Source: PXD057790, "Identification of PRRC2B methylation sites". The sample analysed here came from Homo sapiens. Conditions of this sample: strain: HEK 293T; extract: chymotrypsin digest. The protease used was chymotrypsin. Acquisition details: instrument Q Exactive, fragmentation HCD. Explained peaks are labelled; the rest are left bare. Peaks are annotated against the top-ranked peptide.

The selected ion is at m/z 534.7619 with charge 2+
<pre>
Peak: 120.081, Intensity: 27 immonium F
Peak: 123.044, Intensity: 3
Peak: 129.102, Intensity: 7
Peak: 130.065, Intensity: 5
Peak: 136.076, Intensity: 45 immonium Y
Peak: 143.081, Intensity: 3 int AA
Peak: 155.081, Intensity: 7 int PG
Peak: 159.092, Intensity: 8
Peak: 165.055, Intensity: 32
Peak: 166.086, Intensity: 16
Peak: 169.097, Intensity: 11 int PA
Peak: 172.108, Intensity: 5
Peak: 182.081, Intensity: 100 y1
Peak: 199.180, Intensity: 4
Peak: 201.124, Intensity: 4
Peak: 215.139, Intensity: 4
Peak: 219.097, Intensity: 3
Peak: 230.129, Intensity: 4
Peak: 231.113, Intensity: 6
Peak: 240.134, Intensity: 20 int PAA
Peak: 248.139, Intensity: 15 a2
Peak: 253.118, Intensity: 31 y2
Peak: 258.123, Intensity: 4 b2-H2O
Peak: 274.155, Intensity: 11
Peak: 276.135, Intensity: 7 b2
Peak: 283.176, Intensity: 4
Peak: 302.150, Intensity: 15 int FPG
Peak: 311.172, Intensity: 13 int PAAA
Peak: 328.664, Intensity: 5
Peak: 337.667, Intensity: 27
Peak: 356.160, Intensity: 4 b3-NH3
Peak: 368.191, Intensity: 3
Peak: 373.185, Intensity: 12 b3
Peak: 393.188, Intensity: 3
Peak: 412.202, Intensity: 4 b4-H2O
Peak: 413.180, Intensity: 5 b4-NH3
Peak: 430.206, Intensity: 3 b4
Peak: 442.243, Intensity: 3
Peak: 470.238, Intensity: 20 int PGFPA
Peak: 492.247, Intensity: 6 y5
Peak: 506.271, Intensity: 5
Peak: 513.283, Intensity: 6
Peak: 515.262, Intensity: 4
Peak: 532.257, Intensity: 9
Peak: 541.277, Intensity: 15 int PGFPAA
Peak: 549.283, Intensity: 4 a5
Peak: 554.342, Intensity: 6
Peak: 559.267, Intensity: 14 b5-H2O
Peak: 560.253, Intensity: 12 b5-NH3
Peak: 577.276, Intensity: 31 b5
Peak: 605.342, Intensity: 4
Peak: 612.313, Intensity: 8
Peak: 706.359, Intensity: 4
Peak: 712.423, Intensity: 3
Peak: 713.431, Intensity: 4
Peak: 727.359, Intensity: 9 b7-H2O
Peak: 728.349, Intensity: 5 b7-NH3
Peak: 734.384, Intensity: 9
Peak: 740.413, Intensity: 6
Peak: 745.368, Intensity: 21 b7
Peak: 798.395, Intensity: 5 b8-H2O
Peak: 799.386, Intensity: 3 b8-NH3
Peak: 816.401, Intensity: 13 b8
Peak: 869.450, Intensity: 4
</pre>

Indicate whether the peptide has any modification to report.
No.

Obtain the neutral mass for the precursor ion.
The neutral mass is 1067.509 Da, from (m/z − 1.00728) × 2.

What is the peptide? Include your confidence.
QFPGFPAAAY [99%]

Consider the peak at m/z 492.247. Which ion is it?
m/z 492.247 represents y5, namely the last 5 residues (PAAAY), charge 1+.

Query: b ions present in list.
b2, b3, b4, b5, b7 and b8.

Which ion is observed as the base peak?
m/z 182.081 is assigned as y1, that is, the last residue (Y), charge 1+.

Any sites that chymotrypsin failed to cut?
No.